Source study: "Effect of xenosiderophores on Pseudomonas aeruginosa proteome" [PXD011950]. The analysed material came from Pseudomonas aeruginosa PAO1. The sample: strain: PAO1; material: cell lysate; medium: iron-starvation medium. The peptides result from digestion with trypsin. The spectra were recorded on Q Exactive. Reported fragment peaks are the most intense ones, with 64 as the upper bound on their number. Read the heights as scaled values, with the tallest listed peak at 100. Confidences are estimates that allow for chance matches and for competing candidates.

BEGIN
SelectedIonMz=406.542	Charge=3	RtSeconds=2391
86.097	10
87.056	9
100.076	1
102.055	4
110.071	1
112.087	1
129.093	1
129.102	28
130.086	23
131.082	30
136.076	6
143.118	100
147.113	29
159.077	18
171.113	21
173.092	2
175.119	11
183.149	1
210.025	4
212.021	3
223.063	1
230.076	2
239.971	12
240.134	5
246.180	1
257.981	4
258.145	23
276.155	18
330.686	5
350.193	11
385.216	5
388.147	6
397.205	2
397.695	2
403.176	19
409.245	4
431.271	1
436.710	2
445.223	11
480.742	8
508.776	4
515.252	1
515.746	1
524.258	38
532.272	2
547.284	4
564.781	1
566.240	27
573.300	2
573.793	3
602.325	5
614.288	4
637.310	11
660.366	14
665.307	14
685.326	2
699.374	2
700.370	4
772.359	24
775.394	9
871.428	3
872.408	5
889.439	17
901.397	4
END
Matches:
#1 AVSANDIRDEK: 99%
Cleavages seen: 9 of 10
Identified fragments: immonium L/I (86.097); immonium N (87.056); immonium E (102.055); immonium R-NH3 (112.087); y1-H2O (129.102); y1-NH3 (130.086); int. SA-CO (131.082); a2 (143.118); y1 (147.113); int. SA (159.077); b2 (171.113); int. ND (230.076); b3-H2O (240.134); b3 (258.145); y2 (276.155); y5++ (330.686); int. SAND (388.147); y7-NH3++ (436.710); y7++ (445.223); y8++ (480.742); y9-H2O++ (515.252); y9-NH3++ (515.746); y9++ (524.258); y4 (547.284); y10-H2O++ (564.781); y10++ (573.793); y5 (660.366); y6 (775.394); y7-H2O (871.428); y7-NH3 (872.408); y7 (889.439)